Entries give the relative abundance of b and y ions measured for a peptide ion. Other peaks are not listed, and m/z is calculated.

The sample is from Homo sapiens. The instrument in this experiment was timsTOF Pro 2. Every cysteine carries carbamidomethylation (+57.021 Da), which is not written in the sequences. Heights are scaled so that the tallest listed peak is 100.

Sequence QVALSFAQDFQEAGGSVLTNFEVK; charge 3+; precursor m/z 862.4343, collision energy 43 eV
737.383		100 = y6
850.467		83 = y7
960.479		78 = b9
646.356		72 = b6
1150.610		67 = y11
299.171		67 = b3
636.335		63 = y5
1036.567		55 = y9
375.224		55 = y3
611.327		53 = y12(2+)
522.292		48 = y4
1087.524		46 = y20(2+)
246.181		46 = y2
813.412		42 = y15(2+)
1179.584		39 = y22(2+)
717.393		38 = b7
499.287		37 = b5
547.298		37 = y10(2+)
1093.589		36 = y10
1221.647		31 = y12
1364.648		30 = b12
970.473		29 = y18(2+)
845.452		28 = b8
1350.690		28 = y13
412.255		27 = b4
949.535		25 = y8
1235.605		25 = b11
1478.749		25 = y14
1107.547		16 = b10

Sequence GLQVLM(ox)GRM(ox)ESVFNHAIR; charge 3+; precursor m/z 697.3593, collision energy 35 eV
509.762		100 = b9(2+)
1018.517		81 = b9
472.259		62 = y8(2+)
1147.560		61 = b10
757.410		58 = y6
797.889		56 = b14(2+)
1072.553		52 = y9
536.780		49 = y9(2+)
574.284		41 = b10(2+)
943.511		35 = y8
960.483		29 = y16(2+)
958.479		15 = b17(2+)
1333.660		14 = b12
667.334		10 = b12(2+)
436.245		5 = b8(2+)

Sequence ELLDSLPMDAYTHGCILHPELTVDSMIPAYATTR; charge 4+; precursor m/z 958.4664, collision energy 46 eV
446.748		100 = y8(2+)
611.315		96 = y5
243.134		93 = b2
471.245		66 = b4
779.405		65 = y7
1248.582		62 = b11
892.489		55 = y8
1404.665		54 = b25(2+)
1144.574		10 = y20(2+)
1349.629		10 = b12

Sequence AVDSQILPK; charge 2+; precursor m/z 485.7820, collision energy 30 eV
800.451		100 = y7
685.424		36 = y6
244.166		24 = y2
357.250		19 = y3
470.334		17 = y4
501.230		13 = b5
598.392		13 = y5
286.140		10 = b3
614.314		9 = b6
373.172		7 = b4
899.520		6 = y8

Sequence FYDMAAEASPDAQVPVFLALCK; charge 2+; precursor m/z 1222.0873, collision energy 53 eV
420.228		100 = y3
307.143		59 = y2
947.538		59 = y8
628.244		49 = b5
850.486		49 = y7
426.166		42 = b3
1046.607		42 = y9
986.392		40 = b9
557.206		39 = b4
491.265		38 = y4
899.360		37 = b8
828.323		34 = b7
699.281		32 = b6
1544.814		31 = y14
604.349		29 = y5
1457.782		25 = y13
751.417		24 = y6
1174.665		21 = y10
1496.636		21 = b14
1245.702		11 = y11

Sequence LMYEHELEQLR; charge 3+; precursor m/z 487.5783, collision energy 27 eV
608.801		100 = y9(2+)
462.749		72 = y7(2+)
674.322		54 = y10(2+)
527.270		43 = y8(2+)
402.173		40 = b6(2+)
416.262		39 = y3
658.388		38 = y5
537.238		33 = b4
924.490		33 = y7
245.132		29 = b2
787.431		29 = y6
1216.596		24 = y9
674.297		22 = b5
803.339		22 = b6
545.304		21 = y4
1053.532		16 = y8

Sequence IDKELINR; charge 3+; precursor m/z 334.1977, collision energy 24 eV
644.373		100 = y5
289.162		73 = y2
386.737		66 = y6(2+)
402.246		47 = y3
444.251		41 = y7(2+)
486.256		37 = b4
772.468		37 = y6
515.330		23 = y4
599.340		22 = b5

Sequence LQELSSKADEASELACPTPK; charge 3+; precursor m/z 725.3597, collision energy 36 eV
371.193		100 = b3
551.275		91 = b10(2+)
966.965		91 = y18(2+)
484.277		90 = b4
915.460		86 = y8
602.297		83 = y5
786.418		75 = y7
571.309		68 = b5
442.266		66 = y4
1002.492		62 = y9
972.500		55 = b9
673.334		54 = y6
1388.636		48 = y13

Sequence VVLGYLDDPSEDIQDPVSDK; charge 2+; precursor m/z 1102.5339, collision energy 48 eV
875.451		100 = b8
532.313		68 = b5
760.424		65 = b7
369.250		64 = b4
645.397		57 = b6
545.293		50 = y5
901.463		39 = y8
1329.617		39 = y12
660.320		31 = y6
1016.490		30 = y9
788.378		27 = y7
1559.671		26 = y14
1232.564		7 = y11

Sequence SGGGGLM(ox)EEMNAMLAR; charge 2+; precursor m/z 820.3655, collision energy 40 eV
246.156		100 = y2
675.361		93 = y6
576.245		75 = b7
935.444		65 = y8
202.082		61 = b3
1064.486		60 = y9
1211.522		59 = y10
316.125		55 = b5
429.209		46 = b6
359.240		44 = y3
705.287		41 = b8
1281.491		39 = b13
834.330		36 = b9
965.370		35 = b10
1079.413		35 = b11
1150.450		33 = b12
806.401		30 = y7
561.318		27 = y5
490.281		23 = y4
1465.612		18 = b15
1381.627		6 = y12

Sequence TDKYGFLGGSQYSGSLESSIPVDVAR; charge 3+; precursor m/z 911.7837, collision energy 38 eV
895.915		100 = b17(2+)
656.373		89 = y6
825.414		89 = b7
882.436		73 = b8
790.402		70 = y15(2+)
1072.563		53 = y10
1272.679		47 = y12
1317.611		44 = b12
769.457		17 = y7
943.521		10 = y9

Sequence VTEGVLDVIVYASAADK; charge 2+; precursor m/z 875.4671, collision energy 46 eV
562.283		100 = y6
725.346		89 = y7
824.415		88 = y8
599.340		83 = b6
937.499		74 = y9
491.246		55 = y5
387.187		49 = b4
714.367		40 = b7
813.435		39 = b8
1036.567		36 = y10
926.519		33 = b9
333.177		33 = y3
486.256		33 = b5
1151.594		31 = y11
1549.811		31 = y15
1264.678		27 = y12
404.214		27 = y4
1025.588		19 = b10
1420.768		16 = y14
1259.688		8 = b12
1488.794		4 = b15

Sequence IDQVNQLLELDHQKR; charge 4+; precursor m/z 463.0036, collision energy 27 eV
683.358		100 = y5
568.331		87 = y4
698.347		62 = b6
463.246		57 = y7(2+)
431.272		56 = y3
576.330		50 = y9(2+)
284.669		44 = y4(2+)
519.788		41 = y8(2+)
1038.569		38 = y8
925.485		33 = y7
570.288		19 = b5
796.442		4 = y6

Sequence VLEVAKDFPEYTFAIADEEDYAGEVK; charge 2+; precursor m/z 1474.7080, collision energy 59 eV
755.430		100 = b7
666.346		81 = y6
512.308		71 = b5
640.403		70 = b6
781.373		66 = y7
902.498		65 = b8
1039.458		65 = y9
910.415		61 = y8
1539.773		9 = b13